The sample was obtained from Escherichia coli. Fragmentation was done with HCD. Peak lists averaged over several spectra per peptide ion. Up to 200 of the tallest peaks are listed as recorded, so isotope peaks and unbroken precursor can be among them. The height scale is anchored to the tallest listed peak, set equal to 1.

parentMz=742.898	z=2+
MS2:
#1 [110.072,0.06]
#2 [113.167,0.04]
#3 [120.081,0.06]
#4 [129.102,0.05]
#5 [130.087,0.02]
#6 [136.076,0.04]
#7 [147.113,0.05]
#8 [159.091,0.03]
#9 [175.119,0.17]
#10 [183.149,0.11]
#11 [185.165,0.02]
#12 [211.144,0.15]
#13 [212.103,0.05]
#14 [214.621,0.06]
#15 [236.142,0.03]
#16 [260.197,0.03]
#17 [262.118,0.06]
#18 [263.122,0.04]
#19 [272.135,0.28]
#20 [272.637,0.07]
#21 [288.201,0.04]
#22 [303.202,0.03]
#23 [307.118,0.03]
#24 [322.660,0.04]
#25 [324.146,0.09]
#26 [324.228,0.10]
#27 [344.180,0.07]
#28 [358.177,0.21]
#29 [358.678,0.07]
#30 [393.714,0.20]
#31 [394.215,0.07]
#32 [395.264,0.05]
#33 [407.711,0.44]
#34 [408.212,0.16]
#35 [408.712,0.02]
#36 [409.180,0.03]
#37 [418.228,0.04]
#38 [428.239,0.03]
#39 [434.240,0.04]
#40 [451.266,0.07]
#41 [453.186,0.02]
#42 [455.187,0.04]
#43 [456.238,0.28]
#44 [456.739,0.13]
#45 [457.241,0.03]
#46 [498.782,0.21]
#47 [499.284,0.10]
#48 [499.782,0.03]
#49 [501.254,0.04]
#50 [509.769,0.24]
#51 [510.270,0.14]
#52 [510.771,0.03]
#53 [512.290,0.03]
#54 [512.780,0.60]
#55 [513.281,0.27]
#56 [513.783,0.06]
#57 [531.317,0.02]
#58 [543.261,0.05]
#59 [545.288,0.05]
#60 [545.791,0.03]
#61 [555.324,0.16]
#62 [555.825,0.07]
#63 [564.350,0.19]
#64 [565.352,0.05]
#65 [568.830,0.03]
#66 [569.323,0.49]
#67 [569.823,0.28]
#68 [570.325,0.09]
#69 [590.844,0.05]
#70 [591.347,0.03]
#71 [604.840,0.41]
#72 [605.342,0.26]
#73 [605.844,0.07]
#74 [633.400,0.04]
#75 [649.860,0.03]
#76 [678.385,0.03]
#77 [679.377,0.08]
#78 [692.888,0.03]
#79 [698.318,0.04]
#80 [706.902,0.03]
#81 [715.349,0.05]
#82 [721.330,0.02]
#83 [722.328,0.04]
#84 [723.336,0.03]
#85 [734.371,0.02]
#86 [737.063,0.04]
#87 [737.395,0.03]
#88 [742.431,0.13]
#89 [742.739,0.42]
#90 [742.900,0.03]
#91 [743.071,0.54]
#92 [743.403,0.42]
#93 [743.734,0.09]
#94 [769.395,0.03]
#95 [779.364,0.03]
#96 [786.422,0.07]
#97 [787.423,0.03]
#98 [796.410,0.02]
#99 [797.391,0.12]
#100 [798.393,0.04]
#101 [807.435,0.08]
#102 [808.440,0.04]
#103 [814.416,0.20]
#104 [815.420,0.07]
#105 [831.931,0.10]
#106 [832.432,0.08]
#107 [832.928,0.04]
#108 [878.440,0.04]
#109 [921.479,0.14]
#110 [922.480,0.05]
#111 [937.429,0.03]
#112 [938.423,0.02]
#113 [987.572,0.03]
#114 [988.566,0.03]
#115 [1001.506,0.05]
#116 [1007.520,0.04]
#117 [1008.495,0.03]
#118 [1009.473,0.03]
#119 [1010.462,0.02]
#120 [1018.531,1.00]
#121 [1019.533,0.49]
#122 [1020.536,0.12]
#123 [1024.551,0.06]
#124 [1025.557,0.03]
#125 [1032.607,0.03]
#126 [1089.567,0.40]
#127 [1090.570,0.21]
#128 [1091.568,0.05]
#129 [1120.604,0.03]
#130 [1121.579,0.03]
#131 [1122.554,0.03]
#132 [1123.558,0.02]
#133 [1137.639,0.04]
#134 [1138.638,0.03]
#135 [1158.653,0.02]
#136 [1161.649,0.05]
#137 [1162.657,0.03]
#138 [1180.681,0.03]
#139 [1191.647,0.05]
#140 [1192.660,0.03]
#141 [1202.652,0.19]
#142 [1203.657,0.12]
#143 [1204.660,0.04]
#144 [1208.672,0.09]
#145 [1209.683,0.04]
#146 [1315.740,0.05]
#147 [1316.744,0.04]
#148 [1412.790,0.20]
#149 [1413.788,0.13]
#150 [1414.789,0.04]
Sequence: WHEANLTPYLLK [fairly high, 90%]
Calculated monoisotopic mass: 1483.7823 Da; Matched intensity: 4%; Residues whose order the peaks leave open: A4-T7, P8-L10
What each peak is: 110.072 [imm H]; 129.102 [y1-H2O]; 130.087 [y1-NH3]; 136.076 [imm Y]; 147.113 [y1]; 159.091 [imm W]; 260.197 [y2]; 324.146 [b2]; 453.186 [b3]; 633.400 [y5]; 649.860 [y11++]; 742.900 [precursor++]; 1032.607 [y9]; 1161.649 [y10]; 1162.657 [y10 13C]